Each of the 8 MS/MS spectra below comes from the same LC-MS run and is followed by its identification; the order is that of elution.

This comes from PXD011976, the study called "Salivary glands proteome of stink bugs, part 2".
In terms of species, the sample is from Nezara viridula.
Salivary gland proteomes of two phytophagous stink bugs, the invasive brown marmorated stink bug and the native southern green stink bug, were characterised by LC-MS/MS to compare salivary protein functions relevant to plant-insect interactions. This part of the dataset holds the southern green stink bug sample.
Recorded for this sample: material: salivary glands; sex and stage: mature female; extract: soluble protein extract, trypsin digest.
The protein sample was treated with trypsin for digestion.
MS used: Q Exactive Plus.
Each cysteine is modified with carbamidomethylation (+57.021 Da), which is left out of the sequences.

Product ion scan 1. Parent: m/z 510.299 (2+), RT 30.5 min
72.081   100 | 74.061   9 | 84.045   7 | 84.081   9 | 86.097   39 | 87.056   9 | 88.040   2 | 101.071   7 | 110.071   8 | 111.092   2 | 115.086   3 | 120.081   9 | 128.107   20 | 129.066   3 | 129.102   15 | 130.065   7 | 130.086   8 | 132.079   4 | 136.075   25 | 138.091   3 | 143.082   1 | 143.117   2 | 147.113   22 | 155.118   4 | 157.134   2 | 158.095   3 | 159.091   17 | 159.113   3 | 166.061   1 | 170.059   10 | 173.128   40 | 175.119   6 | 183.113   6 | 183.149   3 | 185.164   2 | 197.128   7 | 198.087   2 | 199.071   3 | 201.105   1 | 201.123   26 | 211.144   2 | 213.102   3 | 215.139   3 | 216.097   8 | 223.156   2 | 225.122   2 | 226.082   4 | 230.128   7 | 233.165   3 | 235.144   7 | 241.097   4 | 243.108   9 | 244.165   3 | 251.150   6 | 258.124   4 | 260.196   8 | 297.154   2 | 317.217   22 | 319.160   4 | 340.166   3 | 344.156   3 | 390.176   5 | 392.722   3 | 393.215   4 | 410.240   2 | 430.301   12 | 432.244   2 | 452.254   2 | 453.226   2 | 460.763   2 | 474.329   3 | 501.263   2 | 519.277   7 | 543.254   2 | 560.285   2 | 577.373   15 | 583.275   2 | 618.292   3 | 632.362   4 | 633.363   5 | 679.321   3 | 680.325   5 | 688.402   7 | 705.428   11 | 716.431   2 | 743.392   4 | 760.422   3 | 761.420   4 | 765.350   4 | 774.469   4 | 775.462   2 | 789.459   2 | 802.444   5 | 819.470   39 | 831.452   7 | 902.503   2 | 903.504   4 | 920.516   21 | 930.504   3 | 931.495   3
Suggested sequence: VTNQFLGLK (prob. 99%)
Modified residues: none
Monoisotopic mass: 1018.5811 Da
Matched intensity: 62%
Protein's organism: Nezara viridula
Assigned peaks: 72.081 [imm(V)], 74.061 [imm(T)], 84.045 [imm(Q-NH3)], 84.081 [imm(K-NH3)], 86.097 [imm(L/I)], 87.056 [imm(N)], 101.071 [imm(Q)], 120.081 [imm(F)], 129.102 [y1-H2O], 130.086 [y1-NH3], 147.113 [y1], 173.128 [a2], 183.113 [b2-H2O], 198.087 [internal TN-H2O], 201.123 [b2], 216.097 [internal TN], 243.108 [internal NQ], 260.196 [y2], 297.154 [b3-H2O], 317.217 [y3], 344.156 [internal TNQ], 390.176 [internal NQF], 410.240 [y7++], 430.301 [y4], 452.254 [y8-NH3++], 460.763 [y8++], 577.373 [y5], 688.402 [y6-NH3], 705.428 [y6], 802.444 [y7-NH3], 819.470 [y7], 902.503 [y8-H2O], 920.516 [y8]

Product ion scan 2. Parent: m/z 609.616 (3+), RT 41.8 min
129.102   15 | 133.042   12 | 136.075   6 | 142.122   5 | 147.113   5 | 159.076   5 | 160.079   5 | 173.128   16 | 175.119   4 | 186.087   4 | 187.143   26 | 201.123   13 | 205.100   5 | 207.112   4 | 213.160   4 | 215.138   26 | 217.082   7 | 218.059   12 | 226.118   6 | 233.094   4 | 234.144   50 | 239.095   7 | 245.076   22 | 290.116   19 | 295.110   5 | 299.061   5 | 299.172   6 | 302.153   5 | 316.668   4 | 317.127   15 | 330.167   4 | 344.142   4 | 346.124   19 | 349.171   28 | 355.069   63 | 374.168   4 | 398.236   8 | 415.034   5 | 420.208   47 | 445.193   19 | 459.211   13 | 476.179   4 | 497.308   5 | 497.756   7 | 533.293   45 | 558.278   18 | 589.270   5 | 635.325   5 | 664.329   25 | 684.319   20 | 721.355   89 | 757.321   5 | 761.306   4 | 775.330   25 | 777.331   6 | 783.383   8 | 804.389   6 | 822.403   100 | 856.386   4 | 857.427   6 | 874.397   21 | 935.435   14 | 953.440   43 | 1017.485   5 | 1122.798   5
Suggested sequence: ITDEVGCVMTGMIADSK (prob. 99%)
Modified residues: only the fixed ones
Monoisotopic mass: 1825.8260 Da
Matched intensity: 75%
Protein's organism: Nezara viridula
Assigned peaks: 129.102 [y1-H2O], 133.042 [imm(C(cam))], 147.113 [y1], 159.076 [internal TG], 187.143 [a2], 205.100 [internal MT-CO], 215.138 [b2], 217.082 [internal TD], 218.059 [internal GC], 233.094 [internal MT], 234.144 [y2], 245.076 [internal DE], 290.116 [internal MTG], 302.153 [internal GMI], 317.127 [internal VGC], 330.167 [b3], 344.142 [internal DEV], 346.124 [internal TDE], 349.171 [y3], 420.208 [y4], 445.193 [internal TDEV], 459.211 [b4], 533.293 [y5], 558.278 [b5], 664.329 [y6], 721.355 [y7], 757.321 [b7-H2O], 775.330 [b7], 804.389 [y8-H2O], 822.403 [y8], 856.386 [b8-H2O], 874.397 [b8], 935.435 [y9-H2O], 953.440 [y9]

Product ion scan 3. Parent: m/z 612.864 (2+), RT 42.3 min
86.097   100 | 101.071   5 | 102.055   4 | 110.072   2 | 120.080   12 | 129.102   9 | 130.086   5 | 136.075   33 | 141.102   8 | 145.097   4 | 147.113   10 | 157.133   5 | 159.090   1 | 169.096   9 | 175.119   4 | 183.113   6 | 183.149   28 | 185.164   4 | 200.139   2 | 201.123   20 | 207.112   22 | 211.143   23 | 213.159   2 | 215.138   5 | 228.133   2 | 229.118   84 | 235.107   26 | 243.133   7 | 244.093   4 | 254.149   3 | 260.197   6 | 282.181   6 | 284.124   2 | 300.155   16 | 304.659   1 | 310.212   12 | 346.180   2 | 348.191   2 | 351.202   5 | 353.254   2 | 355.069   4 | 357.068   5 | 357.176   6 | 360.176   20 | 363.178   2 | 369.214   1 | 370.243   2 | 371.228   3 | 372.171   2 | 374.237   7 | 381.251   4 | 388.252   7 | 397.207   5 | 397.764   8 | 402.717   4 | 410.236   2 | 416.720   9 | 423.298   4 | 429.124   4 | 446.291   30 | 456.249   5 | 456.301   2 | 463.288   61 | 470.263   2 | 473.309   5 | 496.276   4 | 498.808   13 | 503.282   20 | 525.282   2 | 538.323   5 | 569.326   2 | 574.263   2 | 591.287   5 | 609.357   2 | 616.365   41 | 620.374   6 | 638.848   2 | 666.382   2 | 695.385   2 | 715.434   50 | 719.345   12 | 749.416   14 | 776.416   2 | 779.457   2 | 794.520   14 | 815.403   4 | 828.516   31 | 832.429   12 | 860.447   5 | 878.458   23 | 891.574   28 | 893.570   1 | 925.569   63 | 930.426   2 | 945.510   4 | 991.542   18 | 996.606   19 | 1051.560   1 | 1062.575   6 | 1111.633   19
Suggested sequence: IDAPLVLDQLK (prob. 99%)
Modified residues: none
Monoisotopic mass: 1223.7125 Da
Matched intensity: 62%
Protein's organism: Nezara viridula
Assigned peaks: 86.097 [imm(L/I)], 101.071 [imm(Q)], 129.102 [y1-H2O], 130.086 [y1-NH3], 141.102 [internal AP-CO], 147.113 [y1], 169.096 [internal AP], 183.149 [internal PL-CO], 185.164 [internal LV-CO], 201.123 [a2], 211.143 [internal PL], 213.159 [internal LV], 229.118 [b2], 244.093 [internal DQ], 260.197 [y2], 282.181 [internal APL], 284.124 [internal DAP], 300.155 [b3], 310.212 [internal PLV], 357.176 [internal LDQ], 369.214 [a4], 370.243 [y3-H2O], 371.228 [y3-NH3], 381.251 [internal APLV], 388.252 [y3], 397.207 [b4], 423.298 [internal PLVL], 463.288 [y8++], 470.263 [internal LDQL], 498.808 [y9++], 503.282 [y4], 538.323 [internal PLVLD], 609.357 [b6], 616.365 [y5], 666.382 [internal PLVLDQ], 715.434 [y6], 828.516 [y7], 925.569 [y8], 996.606 [y9], 1111.633 [y10]

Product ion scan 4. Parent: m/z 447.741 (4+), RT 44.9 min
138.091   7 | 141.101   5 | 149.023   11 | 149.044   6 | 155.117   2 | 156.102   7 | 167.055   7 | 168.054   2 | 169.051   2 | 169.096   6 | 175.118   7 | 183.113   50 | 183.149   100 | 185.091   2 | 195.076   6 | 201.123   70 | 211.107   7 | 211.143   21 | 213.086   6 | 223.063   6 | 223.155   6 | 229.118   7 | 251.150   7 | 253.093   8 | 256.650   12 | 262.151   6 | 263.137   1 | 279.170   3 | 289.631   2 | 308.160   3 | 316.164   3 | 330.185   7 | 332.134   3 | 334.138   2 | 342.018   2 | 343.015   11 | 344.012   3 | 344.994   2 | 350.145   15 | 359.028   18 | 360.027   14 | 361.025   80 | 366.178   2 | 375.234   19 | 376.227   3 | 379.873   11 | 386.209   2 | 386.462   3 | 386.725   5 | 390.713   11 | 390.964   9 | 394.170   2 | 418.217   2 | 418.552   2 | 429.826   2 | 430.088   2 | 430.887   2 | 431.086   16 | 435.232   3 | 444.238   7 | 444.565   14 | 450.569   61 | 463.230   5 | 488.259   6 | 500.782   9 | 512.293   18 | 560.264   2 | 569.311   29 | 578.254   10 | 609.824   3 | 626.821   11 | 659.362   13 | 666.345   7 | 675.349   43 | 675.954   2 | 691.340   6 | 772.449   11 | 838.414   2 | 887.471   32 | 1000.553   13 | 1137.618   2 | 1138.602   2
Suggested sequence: EVPIPDHIDIFHLSR (prob. 99%)
Modified residues: none
Monoisotopic mass: 1786.9366 Da
Matched intensity: 67%
Protein's organism: Nezara viridula
Assigned peaks: 175.118 [y1], 183.149 [internal PI-CO], 185.091 [internal PD-CO], 201.123 [a2], 211.107 [b2-H2O], 211.143 [internal PI], 213.086 [internal PD], 223.155 [internal HI-CO], 229.118 [b2], 251.150 [internal HI], 253.093 [internal DH], 256.650 [y4++], 262.151 [y2], 308.160 [b3-H2O], 330.185 [y5++], 350.145 [internal PDH], 366.178 [internal DHI], 375.234 [y3], 379.873 [y9+++], 386.725 [y6++], 390.713 [y13++++], 390.964 [y13++++ isotope], 418.217 [y10+++], 418.552 [y10+++ isotope], 435.232 [y7-H2O++], 444.238 [y7++], 450.569 [y11+++], 463.230 [internal IPDH], 488.259 [y12+++], 500.782 [y8++], 512.293 [y4], 569.311 [y9++], 578.254 [internal PDHID], 626.821 [y10++], 659.362 [y5], 666.345 [y11-H2O++], 675.349 [y11++], 691.340 [internal PDHIDI], 772.449 [y6], 887.471 [y7], 1000.553 [y8], 1137.618 [y9]

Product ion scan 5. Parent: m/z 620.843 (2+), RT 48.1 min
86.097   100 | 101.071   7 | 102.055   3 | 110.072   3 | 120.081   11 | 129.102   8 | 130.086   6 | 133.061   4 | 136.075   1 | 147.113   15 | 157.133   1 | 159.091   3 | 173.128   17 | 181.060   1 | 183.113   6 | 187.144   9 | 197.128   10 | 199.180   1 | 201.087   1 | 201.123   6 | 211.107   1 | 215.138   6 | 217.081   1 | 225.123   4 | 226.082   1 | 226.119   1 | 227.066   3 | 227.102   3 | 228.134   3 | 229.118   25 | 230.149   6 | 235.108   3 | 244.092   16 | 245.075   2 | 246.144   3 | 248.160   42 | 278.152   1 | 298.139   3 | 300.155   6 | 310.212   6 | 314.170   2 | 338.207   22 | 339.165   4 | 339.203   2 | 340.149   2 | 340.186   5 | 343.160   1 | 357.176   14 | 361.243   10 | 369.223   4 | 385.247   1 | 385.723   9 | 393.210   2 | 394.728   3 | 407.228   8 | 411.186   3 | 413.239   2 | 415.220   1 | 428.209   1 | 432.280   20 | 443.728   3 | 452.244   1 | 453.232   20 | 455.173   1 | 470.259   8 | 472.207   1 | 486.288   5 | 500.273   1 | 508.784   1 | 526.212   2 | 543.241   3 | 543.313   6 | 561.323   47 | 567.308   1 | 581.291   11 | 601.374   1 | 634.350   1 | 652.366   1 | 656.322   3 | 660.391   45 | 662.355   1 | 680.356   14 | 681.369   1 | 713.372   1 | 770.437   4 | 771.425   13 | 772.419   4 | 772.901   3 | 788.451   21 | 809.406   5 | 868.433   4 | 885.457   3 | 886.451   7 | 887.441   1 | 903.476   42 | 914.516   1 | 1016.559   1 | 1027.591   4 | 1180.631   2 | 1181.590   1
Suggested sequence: [Gln->pyro-Glu]-QLLDQVEAITK (prob. 99%)
Modified residues: cyclisation to pyroglutamate on the N-terminus
Monoisotopic mass: 1239.6711 Da
Matched intensity: 81%
Protein's organism: Nezara viridula
Assigned peaks: 86.097 [imm(L/I)], 101.071 [imm(Q)], 102.055 [imm(E)], 129.102 [y1-H2O], 130.086 [y1-NH3], 147.113 [y1], 187.144 [internal IT-CO], 197.128 [a2], 201.087 [internal EA], 201.123 [internal LD-CO], 215.138 [internal IT], 225.123 [b2], 228.134 [internal QV], 229.118 [internal LD], 230.149 [y2-H2O], 244.092 [internal DQ], 248.160 [y2], 300.155 [internal VEA], 310.212 [a3], 314.170 [internal EAI], 338.207 [b3], 343.160 [internal DQV], 357.176 [internal LDQ], 361.243 [y3], 385.723 [y7-H2O++], 394.728 [y7++], 413.239 [internal VEAI], 415.220 [internal EAIT], 432.280 [y4], 443.728 [y8-NH3++], 452.244 [y8++], 453.232 [b4], 470.259 [internal LLDQ], 500.273 [y9-NH3++], 508.784 [y9++], 543.313 [y5-H2O], 561.323 [y5], 581.291 [b5], 652.366 [a6], 660.391 [y6], 662.355 [b6-H2O], 680.356 [b6], 770.437 [y7-H2O], 771.425 [y7-NH3], 788.451 [y7], 809.406 [b7], 885.457 [y8-H2O], 886.451 [y8-NH3], 903.476 [y8], 1016.559 [y9]

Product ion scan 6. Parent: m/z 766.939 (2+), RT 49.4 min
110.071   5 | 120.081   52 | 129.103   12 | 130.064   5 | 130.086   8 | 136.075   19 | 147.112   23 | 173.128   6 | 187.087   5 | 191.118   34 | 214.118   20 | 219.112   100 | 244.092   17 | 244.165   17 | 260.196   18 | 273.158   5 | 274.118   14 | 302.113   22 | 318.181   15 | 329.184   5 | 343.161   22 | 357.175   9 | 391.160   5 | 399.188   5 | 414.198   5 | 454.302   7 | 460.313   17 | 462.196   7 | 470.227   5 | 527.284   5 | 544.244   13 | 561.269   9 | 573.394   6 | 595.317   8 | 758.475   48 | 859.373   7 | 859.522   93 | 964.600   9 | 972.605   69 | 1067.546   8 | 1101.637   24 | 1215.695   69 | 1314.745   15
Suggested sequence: FAVNEITGQLSILK (prob. 99%)
Modified residues: none
Monoisotopic mass: 1531.8610 Da
Matched intensity: 81%
Protein's organism: Nezara viridula
Assigned peaks: 120.081 [imm(F)], 129.103 [y1-H2O], 130.086 [y1-NH3], 147.112 [y1], 191.118 [a2], 214.118 [internal VN], 219.112 [b2], 244.092 [internal NE], 260.196 [y2], 318.181 [b3], 329.184 [internal QLS], 343.161 [internal VNE], 357.175 [internal NEI], 414.198 [internal AVNE], 460.313 [y4], 544.244 [b5-NH3], 561.269 [b5], 573.394 [y5], 758.475 [y7], 859.522 [y8], 972.605 [y9], 1101.637 [y10], 1215.695 [y11], 1314.745 [y12]

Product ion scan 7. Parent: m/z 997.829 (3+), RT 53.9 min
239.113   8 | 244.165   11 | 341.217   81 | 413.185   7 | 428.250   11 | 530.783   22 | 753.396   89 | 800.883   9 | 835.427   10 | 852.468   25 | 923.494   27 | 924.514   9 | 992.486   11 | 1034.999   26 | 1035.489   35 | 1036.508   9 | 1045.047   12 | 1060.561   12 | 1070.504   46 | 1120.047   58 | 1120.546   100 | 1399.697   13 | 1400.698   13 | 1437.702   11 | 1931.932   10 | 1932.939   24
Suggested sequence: [Gln->pyro-Glu]-QIDRPLEIETMQYSMLHAVPPMSPPK (prob. 90%)
Modified residues: cyclisation to pyroglutamate on the N-terminus
Monoisotopic mass: 2990.4704 Da
Matched intensity: 81%
Protein's organism: Nezara viridula
Assigned peaks: 244.165 [y2], 341.217 [y3], 413.185 [internal PPMS], 428.250 [y4], 530.783 [y10++], 753.396 [y7], 800.883 [b13++], 835.427 [b7], 852.468 [y8], 923.494 [y9], 1034.999 [b17++], 1060.561 [y10], 1070.504 [b18++], 1120.047 [b19++], 1120.546 [b19++ isotope], 1437.702 [b12], 1931.932 [b16]

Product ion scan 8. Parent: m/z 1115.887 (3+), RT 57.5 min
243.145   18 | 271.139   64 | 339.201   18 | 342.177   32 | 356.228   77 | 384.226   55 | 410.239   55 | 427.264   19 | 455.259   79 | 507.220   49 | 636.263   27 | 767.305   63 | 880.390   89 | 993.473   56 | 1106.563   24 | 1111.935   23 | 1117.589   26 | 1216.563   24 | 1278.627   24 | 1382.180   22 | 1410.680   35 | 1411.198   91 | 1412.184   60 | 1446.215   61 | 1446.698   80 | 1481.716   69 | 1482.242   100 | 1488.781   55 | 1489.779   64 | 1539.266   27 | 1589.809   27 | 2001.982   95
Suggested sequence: AGAALAAGCTCVIKPAEDTPLTALILMECAEK (prob. 99%)
Modified residues: only the fixed ones
Monoisotopic mass: 3344.6488 Da
Matched intensity: 74%
Protein's organism: Nezara viridula
Assigned peaks: 243.145 [a4], 271.139 [b4], 356.228 [a5], 384.226 [b5], 427.264 [a6], 455.259 [b6], 507.220 [y4], 636.263 [y5], 767.305 [y6], 880.390 [y7], 993.473 [y8], 1106.563 [y9], 1216.563 [b13], 1278.627 [y11], 1382.180 [y24++], 1410.680 [y25++], 1411.198 [b28-H2O++], 1446.215 [y26++], 1481.716 [y27++], 1488.781 [y13], 1489.779 [y13 isotope], 1589.809 [y14], 2001.982 [y18]